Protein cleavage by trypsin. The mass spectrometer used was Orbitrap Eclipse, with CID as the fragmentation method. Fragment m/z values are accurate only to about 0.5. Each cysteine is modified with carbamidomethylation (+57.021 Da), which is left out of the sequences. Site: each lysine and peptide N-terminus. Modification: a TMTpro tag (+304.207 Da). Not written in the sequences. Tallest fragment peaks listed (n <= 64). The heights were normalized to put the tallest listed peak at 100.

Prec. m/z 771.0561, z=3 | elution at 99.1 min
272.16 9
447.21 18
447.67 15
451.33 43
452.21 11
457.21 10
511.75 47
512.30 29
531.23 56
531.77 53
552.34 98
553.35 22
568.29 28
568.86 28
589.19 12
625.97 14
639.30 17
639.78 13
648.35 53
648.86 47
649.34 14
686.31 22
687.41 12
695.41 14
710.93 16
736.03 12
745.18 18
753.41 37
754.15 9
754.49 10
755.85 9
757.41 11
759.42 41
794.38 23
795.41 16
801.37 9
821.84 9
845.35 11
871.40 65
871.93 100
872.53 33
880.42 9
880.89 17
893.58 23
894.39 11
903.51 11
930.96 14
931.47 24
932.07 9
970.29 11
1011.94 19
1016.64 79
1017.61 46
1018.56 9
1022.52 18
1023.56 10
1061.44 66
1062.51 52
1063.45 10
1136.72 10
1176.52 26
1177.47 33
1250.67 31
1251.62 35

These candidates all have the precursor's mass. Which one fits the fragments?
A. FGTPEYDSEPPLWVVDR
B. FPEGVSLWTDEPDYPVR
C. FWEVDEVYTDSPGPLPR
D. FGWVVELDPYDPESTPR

FGWVVELDPYDPESTPR (D).

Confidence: 99%
Identified fragments:
y2: 272.16
y9 2+: 531.23
y5 or y10 2+: 589.19
b8 2+: 625.97
y6: 686.31
y6 13C: 687.41
b3: 695.41
b10 2+: 755.85
y13 2+: 759.42
b4: 794.38
y7: 801.37
b5: 893.58
b5 13C: 894.39
b14 2+: 970.29
b6: 1022.52
b6 13C: 1023.56
y9: 1061.44
y9 13C: 1062.51
y10: 1176.52
b8: 1250.67